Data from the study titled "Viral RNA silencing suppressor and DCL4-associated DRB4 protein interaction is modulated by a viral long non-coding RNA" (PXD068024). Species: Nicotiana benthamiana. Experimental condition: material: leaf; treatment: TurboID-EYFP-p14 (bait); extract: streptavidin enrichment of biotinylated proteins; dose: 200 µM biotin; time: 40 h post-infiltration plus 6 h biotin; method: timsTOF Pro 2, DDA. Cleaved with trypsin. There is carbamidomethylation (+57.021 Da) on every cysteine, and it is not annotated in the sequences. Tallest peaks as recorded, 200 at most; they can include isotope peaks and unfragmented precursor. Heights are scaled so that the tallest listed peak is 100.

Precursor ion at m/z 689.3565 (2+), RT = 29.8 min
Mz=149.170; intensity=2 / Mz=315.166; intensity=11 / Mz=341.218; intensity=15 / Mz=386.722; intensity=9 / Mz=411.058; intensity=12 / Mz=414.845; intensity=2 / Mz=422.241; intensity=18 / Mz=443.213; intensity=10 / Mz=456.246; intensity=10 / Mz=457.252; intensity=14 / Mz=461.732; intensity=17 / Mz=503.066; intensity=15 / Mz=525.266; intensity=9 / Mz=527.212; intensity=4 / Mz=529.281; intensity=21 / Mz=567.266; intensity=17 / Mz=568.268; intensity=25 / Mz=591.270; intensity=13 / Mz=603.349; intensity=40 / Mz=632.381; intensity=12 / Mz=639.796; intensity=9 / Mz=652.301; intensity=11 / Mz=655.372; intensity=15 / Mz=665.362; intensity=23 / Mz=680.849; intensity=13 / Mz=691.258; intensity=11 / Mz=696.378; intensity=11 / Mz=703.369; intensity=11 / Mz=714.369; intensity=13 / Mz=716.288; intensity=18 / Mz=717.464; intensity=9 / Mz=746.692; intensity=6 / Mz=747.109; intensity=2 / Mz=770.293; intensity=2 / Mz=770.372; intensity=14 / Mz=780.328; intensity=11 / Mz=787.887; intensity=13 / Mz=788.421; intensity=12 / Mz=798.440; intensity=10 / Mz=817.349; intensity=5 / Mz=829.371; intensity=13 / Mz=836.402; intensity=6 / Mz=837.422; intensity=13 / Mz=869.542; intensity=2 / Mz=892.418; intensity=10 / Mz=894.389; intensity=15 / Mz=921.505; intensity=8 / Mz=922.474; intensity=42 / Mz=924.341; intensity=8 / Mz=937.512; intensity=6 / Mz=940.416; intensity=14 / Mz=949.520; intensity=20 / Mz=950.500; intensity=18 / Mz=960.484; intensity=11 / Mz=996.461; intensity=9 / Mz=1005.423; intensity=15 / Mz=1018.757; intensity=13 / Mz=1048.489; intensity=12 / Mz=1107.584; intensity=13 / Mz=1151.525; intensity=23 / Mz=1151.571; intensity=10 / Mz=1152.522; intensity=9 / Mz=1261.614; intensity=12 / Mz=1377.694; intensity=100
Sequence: ILNDPELM[+15.9949]AAFK - fairly high, 90%
Mods: oxidation on M8
Molecular formula: C62H100N14O19S
Calculated mass: 1376.7010 Da
Cleavages seen: 4 of 11
Precursor neutral mass: 1376.698 Da
Residues whose order the peaks leave open: P5-E6, L7-K12
Fragment ions: 922.47 [y8], 1151.53 [y10], 461.73 [y8++], 567.27 [y10-H2O++], 341.22 [b3], 680.85 [p-NH3++], 632.38 [y6-CH4SO], 696.38 [y6], 456.25 [b4], 1152.52 [y10 M+1], 996.46 [b9-NH3]